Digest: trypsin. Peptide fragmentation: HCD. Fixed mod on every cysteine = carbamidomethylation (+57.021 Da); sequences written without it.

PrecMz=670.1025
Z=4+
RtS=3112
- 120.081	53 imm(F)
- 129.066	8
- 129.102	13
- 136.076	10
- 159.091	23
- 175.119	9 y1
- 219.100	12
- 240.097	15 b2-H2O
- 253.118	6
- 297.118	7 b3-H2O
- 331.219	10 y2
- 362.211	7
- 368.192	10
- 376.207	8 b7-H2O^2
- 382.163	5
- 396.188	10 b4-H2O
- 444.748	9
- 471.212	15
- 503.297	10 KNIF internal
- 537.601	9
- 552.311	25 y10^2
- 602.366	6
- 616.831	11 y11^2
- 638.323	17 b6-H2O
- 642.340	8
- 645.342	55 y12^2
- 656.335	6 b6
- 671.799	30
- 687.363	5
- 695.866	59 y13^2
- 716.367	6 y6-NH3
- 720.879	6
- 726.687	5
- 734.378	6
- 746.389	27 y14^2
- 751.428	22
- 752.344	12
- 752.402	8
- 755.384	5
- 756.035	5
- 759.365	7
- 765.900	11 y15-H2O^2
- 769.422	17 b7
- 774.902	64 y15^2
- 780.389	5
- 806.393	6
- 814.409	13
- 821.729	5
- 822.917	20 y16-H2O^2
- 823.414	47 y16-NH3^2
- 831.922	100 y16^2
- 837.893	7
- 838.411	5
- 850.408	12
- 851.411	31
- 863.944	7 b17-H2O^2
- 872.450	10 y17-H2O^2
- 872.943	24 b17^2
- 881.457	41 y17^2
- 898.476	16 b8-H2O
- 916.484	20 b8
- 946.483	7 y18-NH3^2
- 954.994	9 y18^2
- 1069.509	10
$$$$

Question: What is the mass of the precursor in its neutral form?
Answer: In daltons, 2676.381, from (m/z − 1.00728) × 4.

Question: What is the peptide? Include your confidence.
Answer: EQGVKNIFVNGTTGEGLSLSVSERR (99%)

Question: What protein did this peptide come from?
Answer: N-acetylneuraminate lyase (NPL, Q9BXD5), residues 40 to 64.

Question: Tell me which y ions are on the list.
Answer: y1, y2, y10, y11, y12, y13, y14, y15, y16, y17 and y18.

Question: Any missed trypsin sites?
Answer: Missed sites: 2, after K5 and R24.